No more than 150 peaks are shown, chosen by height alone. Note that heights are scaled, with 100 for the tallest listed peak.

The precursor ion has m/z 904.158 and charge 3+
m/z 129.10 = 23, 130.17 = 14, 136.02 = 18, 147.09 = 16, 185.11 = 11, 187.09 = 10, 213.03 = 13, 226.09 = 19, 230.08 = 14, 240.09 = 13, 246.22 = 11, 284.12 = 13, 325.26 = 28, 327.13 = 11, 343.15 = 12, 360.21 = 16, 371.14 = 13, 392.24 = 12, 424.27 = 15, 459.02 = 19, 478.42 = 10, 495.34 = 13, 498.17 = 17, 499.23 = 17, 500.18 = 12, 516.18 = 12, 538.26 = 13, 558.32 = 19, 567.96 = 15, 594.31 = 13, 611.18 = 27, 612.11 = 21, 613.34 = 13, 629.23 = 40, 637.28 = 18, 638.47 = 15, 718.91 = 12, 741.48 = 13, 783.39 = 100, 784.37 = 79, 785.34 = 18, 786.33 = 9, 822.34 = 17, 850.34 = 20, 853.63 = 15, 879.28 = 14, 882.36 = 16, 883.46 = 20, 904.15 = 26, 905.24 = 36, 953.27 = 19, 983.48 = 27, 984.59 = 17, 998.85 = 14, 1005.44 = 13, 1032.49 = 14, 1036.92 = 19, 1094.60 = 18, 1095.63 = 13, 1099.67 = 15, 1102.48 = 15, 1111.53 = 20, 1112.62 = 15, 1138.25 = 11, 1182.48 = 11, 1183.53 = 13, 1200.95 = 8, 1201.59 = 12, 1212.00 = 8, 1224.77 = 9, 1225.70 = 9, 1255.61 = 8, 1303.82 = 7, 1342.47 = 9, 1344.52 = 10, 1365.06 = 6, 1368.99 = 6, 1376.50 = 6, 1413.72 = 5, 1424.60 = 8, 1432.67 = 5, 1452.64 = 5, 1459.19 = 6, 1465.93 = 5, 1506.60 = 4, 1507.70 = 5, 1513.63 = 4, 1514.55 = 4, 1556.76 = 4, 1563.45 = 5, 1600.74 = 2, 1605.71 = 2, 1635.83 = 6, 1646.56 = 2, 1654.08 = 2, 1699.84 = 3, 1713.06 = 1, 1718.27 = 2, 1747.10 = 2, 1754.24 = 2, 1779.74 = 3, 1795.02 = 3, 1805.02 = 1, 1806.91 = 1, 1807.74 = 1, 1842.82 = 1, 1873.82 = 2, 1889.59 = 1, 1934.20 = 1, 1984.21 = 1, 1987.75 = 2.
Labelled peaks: y1 +K (147.09); y2 +V (246.22); y3 +N (360.21); y5 +VV (558.32); y7 +PQ (783.39); y7^2 (392.24); y8 +V (882.36); y9 +T (983.48); y10 +Q (1111.53); y15^2 (822.34); b5 (516.18); b6 +I (629.23); y1-18 (129.10); y3-17 (343.15); y10-17 (1094.60); y20-18^2 (1032.49); b2-17 (213.03); b3-17 (284.12); b5-18 (498.17); b6-18 (611.18); b9-18 (850.34); a17 (1699.84); b2 or y4^2 (230.08); y9 isotope (984.59); y10-17 isotope (1095.63); y10 isotope (1112.62)
Possible sequences: {"QTASQIPAASLTESTLQTVPQVVNVK": "99%"}
Elemental formula: C117H200N32O41 | Calculated monoisotopic mass: 2709.4549 Da | Residues whose order the peaks leave open: Q1-Q5, P7-L11, T12-L16, P20-Q21

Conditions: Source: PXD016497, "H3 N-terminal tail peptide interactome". The sample material stems from Xenopus laevis. The sample: material: egg extract; extract: biotinylated H3.3 N-terminal tail peptide pull-down, streptavidin beads. enzyme=trypsin. Fragmentation by HCD; spectra measured on Orbitrap Fusion. Expect fragment mass errors of up to 0.5 m/z.